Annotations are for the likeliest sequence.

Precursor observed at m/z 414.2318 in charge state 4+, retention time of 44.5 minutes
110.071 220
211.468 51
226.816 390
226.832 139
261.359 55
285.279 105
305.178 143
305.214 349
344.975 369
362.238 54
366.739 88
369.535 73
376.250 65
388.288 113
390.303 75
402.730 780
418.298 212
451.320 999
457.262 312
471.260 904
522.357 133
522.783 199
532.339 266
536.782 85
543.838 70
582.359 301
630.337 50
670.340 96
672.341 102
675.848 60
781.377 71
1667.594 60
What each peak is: y1 +K(+304.21) = 451.320 | y2 +M = 582.359 | b1 +(+304.21)-I = 418.298 | b4^2+ +DRD = 402.730 | b5^2+ +H = 471.260 | b6^2+ +M = 536.782 | a1 = 390.303 | H immonium = 110.071 | whole tag = 305.214
Proposed peptide: (+304.21)-IDRDHMMK(+304.21)
Reliability: 0.99
Chemical formula: C58[13C]14H122N16[15N]4O19S2 | Calculated mass: 1652.8988 Da | Precursor mass error: -0.4 ppm | Explained intensity: 56% | Bonds covered: 5 of 7 | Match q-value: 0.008 | From protein: Putative methyl accepting chemotaxis protein (Bd1340, Q6MNB9) | Stretches of unproven order: D2-D4

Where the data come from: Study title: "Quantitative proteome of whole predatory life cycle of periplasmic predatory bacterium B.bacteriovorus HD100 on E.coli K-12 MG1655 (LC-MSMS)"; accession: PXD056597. Taxonomy: Bdellovibrio bacteriovorus HD100. Experimental condition: strain: HD100 and K-12 MG1655; material: cell pellet; genotype: wild type; medium: Ca/HEPES buffer. Proteins were proteolysed with trypsin. The peptides were measured on Orbitrap Fusion Lumos.